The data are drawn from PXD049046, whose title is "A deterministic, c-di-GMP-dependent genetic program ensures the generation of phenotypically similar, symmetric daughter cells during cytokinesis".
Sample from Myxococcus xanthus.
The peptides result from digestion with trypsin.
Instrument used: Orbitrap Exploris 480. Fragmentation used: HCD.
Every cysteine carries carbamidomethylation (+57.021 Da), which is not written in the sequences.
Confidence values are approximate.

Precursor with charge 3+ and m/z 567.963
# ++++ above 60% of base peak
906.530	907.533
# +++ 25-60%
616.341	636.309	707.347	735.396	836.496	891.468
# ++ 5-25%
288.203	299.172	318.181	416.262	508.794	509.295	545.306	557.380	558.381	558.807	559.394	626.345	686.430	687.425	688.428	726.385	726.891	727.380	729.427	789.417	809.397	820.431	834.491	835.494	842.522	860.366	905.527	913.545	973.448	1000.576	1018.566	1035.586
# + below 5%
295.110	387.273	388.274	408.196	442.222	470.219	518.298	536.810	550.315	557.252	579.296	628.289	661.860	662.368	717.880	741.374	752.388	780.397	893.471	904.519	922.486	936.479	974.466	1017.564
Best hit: TMFANHSALLAEQLR
Match confidence: 0.99
Mods: none
Chemical formula: C74H120N22O22S
Bonds covered: 11 of 14
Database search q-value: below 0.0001
Observed mass: 1700.867 Da
Identified fragments:
288.20 → y2
416.26 → y3
545.31 → y4
579.30 → b11^2
616.34 → y5
626.35 → y11^2
661.86 → y12^2
726.39 → y13-18^2
726.89 → y13-17^2
729.43 → y6
735.40 → y13^2
842.52 → y7
860.37 → b8
913.55 → y8
973.45 → b9
1000.58 → y9